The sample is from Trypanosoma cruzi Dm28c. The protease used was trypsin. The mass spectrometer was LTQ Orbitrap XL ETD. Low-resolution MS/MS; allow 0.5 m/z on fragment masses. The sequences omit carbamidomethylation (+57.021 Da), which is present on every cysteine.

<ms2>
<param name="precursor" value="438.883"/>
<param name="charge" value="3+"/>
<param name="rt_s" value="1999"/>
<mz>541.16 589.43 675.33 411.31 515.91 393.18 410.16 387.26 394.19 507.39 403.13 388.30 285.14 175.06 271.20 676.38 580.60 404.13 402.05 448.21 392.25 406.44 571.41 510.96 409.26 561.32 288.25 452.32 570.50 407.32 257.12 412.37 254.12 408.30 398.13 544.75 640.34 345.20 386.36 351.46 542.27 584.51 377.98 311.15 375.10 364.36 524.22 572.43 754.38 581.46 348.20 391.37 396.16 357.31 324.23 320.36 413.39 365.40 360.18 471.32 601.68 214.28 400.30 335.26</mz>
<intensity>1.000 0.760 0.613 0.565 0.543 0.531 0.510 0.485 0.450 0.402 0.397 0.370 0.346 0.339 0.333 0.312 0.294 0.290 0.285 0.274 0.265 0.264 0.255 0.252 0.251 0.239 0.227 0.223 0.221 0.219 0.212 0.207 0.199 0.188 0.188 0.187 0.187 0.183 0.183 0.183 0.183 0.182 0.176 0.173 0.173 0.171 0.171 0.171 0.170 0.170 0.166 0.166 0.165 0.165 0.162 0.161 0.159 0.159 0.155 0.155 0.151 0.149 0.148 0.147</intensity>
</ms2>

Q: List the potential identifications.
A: HFYLNVNHDR
Assignment confidence: almost certain

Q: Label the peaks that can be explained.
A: y1 = 175.06; y3++ or y5+++ = 214.28; a2 = 257.12; y4++ = 271.20; b2 = 285.14; y6++ = 377.98; y9+++ = 393.18; b3 = 448.21; y8++ = 515.91; y4-NH3 = 524.22; y4 = 541.16; y4 isotope = 542.27; b4 = 561.32; y9++ = 589.43; y5 = 640.34; b5 = 675.33; b5 isotope = 676.38; y6 = 754.38

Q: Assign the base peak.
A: m/z 541.16, ion y4, the last 4 residues (NHDR), charge 1+.